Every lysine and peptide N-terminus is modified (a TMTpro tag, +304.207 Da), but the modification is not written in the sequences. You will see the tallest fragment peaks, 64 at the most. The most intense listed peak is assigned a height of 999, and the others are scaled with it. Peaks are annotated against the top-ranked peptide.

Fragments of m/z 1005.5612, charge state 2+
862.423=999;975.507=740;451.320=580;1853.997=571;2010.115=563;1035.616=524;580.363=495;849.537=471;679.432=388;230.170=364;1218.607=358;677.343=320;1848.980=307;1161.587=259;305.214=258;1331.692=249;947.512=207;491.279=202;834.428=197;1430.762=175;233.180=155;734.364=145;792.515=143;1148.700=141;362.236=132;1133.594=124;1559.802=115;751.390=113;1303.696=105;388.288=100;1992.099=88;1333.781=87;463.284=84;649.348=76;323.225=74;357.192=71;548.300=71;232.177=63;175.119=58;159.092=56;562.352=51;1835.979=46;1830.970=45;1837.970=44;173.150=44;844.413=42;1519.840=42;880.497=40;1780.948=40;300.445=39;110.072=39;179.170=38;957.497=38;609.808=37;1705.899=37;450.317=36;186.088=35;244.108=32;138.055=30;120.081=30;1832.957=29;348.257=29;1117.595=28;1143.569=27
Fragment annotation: 451.32 -> y1 +K; 580.36 -> y2 +E; 679.43 -> y3 +V; 792.52 -> y4 +L; 849.54 -> y5 +G; 1035.62 -> y6 +W; 1148.70 -> y7 +I; 1333.78 -> y9 +GQ; 1519.84 -> y11 +GE; 362.24 -> b1 +G; 491.28 -> b2 +E; 548.30 -> b3 +G; 677.34 -> b4 +E; 734.36 -> b5 +G; 862.42 -> b6 +Q; 975.51 -> b7 +I; 1161.59 -> b8 +W; 1218.61 -> b9 +G; 1331.69 -> b10 +L; 1430.76 -> b11 +V; 1559.80 -> b12 +E; 562.35 -> y2-H2O; 844.41 -> b6-H2O; 957.50 -> b7-H2O; 1143.57 -> b8-H2O; 463.28 -> a2; 649.35 -> a4; 834.43 -> a6; 947.51 -> a7; 1133.59 -> a8; 1303.70 -> a10; 2010.12 -> parent; 186.09 -> internal-GQ; 244.11 -> internal-WG; 357.19 -> internal-IWG; 159.09 -> immonium W; 305.21 -> tag ion
Proposed sequence: GEGEGQIWGLVEK, probability 99%
Mods: only the fixed ones; Monoisotopic mass: 2009.1079 Da; Explained intensity: 77%; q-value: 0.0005; Measured neutral mass: 2009.108 Da; Residues the ladder does not order: none

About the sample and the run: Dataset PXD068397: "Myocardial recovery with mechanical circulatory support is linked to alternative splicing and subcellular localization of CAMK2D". Organism: Homo sapiens. Proteolytic enzyme: trypsin. Mass spectrometer: Q Exactive HF-X. Multiply charged fragments may be listed at their singly charged m/z, since the data were charge-deconvoluted.